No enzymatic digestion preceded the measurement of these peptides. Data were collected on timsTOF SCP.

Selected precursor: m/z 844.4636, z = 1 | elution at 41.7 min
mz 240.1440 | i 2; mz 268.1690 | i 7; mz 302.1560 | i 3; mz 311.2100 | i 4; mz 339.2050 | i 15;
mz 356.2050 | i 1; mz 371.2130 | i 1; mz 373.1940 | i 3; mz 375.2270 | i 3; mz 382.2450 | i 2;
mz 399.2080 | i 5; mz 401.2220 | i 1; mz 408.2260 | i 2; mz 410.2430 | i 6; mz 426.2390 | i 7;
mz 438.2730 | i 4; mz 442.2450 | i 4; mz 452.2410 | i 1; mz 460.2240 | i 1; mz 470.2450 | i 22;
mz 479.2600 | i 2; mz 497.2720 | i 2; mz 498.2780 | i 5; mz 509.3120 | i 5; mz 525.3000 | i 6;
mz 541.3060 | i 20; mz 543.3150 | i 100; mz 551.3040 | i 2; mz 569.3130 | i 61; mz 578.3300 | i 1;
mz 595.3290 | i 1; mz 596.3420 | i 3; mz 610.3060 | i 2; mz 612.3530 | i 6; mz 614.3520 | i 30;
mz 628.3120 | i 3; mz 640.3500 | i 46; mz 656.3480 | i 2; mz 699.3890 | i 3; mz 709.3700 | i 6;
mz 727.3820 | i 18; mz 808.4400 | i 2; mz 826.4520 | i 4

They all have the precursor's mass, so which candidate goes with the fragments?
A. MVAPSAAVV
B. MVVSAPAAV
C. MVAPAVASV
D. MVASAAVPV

C, peptide MVAPAVASV. Match counts for b and y ions: 6 for A, 3 for B, 9 for C and 5 for D.

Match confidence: confident, 99%
Peak annotations:
543.3150: y6
569.3130: b6
640.3500: b7
614.3520: y7
470.2450: b5
727.3820: b8
339.2050: internal-VAPA
426.2390: internal-PAVAS
268.1690: internal-VAP
709.3700: b8-H2O
525.3000: y6-H2O
612.3530: a7
399.2080: b4
826.4520: p-H2O
442.2450: a5
302.1560: b3
375.2270: y4
699.3890: a8
596.3420: y7-H2O
551.3040: b6-H2O
371.2130: a4